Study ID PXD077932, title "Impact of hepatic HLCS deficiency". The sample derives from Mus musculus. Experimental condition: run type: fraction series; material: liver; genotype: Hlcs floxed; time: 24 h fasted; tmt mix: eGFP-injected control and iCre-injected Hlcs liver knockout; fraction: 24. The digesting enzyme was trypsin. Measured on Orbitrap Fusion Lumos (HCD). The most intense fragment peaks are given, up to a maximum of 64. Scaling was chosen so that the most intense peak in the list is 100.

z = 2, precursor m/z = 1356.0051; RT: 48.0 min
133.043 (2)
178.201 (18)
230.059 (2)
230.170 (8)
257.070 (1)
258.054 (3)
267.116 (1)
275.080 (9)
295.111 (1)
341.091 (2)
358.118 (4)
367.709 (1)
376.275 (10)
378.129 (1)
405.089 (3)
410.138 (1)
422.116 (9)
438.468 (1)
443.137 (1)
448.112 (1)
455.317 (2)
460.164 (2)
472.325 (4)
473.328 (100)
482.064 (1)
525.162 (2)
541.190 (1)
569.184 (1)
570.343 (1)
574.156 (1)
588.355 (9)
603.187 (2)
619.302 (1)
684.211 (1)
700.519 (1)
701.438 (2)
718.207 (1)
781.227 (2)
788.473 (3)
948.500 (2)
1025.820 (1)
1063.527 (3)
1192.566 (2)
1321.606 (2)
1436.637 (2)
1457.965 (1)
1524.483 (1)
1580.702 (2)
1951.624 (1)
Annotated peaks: [(376.275, "y1+ +K[TMT6plex]"), (473.328, "y2+ +P"), (588.355, "y3+ +D"), (701.438, "y4+ +I"), (788.473, "y5+ +S"), (948.500, "y6+ +C[Carbamidomethyl]"), (1063.527, "y7+ +D"), (1192.566, "y8+ +E"), (1321.606, "y9+ +E"), (1436.637, "y10+ +D"), (1580.702, "y12+ +GS"), (275.080, "b2+ +C[Carbamidomethyl]N"), (422.116, "b3+ +M[Oxidation]"), (569.184, "b4+ +F"), (684.211, "b5+ +D"), (455.317, "y2-H2O+"), (570.343, "y3-H2O+"), (257.070, "b2-H2O+"), (258.054, "b2-NH3+"), (358.118, "b3-CH4SO+"), (405.089, "b3-NH3+"), (781.227, "b6-H2O+"), (133.043, "a1+"), (541.190, "a4+"), (267.116, "internal M[Oxidation]F-CO"), (295.111, "internal M[Oxidation]F"), (378.129, "internal FDD"), (410.138, "internal M[Oxidation]FD"), (448.112, "internal DDC[Carbamidomethyl]G"), (525.162, "internal M[Oxidation]FDD"), (230.170, "intact tag")]
Leading candidate: C[Carbamidomethyl]NM[Oxidation]FDDC[Carbamidomethyl]GDGSDEEDC[Carbamidomethyl]SIDPK[TMT6plex]
Certainty: 99%
Molecular formula: C102[13C]4H160N27[15N]O47S4; Calculated mass: 2709.9978 Da; Explained intensity: 81%; Bonds covered: 15 of 20; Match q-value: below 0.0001; Protein match: Prolow-density lipoprotein receptor-related protein 1 (Lrp1, Q91ZX7); Observed mass: 2709.996 Da; Residues the ladder does not order: C1-N2, D6-D9, G10-S11